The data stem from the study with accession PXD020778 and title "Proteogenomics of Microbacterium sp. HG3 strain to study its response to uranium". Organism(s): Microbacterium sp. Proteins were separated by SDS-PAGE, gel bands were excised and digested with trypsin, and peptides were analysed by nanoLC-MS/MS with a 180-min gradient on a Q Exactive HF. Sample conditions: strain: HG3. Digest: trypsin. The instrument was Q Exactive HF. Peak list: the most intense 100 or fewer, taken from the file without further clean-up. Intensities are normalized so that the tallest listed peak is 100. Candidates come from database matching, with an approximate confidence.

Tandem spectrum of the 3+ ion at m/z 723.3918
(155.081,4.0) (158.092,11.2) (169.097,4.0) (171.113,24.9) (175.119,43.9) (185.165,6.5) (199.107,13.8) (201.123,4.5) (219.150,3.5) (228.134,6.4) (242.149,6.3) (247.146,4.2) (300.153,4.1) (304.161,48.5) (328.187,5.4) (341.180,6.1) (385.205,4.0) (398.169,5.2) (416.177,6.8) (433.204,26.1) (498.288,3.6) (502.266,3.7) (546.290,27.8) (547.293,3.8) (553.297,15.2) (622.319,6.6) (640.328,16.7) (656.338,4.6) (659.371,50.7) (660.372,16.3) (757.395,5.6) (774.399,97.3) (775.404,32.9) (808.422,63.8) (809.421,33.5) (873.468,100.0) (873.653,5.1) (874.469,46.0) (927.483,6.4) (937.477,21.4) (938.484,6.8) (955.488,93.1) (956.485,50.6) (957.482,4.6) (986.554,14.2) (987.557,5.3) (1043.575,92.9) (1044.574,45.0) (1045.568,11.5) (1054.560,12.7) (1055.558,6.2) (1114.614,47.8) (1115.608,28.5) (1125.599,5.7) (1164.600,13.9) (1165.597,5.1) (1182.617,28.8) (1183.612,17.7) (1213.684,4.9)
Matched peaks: y1 at 175.119, y2 at 304.161, y3 at 433.204, y4 at 546.290, y5 at 659.371, y6 at 774.399, y7 at 873.468, y8 at 986.554, y9 at 1043.575, y10 at 1114.614, y11 at 1213.684, b2 at 199.107, b3 at 300.153, b6 at 553.297, b7 at 640.328, b9 at 808.422, b10 at 955.488, b11 at 1054.560, b12 at 1125.599, b13 at 1182.617, y1-17 at 158.092, y3-17 at 416.177, b7-18 at 622.319, b10-18 at 937.477, b13-18 at 1164.600, a2 at 171.113, internal PG at 155.081, internal PA at 169.097, internal FV-28 at 219.150, internal VAG at 228.134, internal AGI at 242.149, internal FV at 247.146, internal IVD at 328.187, internal PGVS at 341.180, y4 iso1 at 547.293, y5 iso1 at 660.372, y6 iso1 at 775.404, b9 iso1 at 809.421, y7 iso1 at 874.469, b10-18 iso1 at 938.484, b10 iso1 at 956.485, b10 iso2 at 957.482, y8 iso1 at 987.557, y9 iso1 at 1044.574, y9 iso2 at 1045.568, b11 iso1 at 1055.558, y10 iso1 at 1115.608, b13-18 iso1 at 1165.597, b13 iso1 at 1183.612
Likeliest peptide: TPTPGVSPAFVAGIVDLIEER
Estimated confidence: 0.99
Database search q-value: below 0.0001
Observed mass: 2167.154 Da
Stretches of unproven order: T1-P2, P4-V6, P8-A9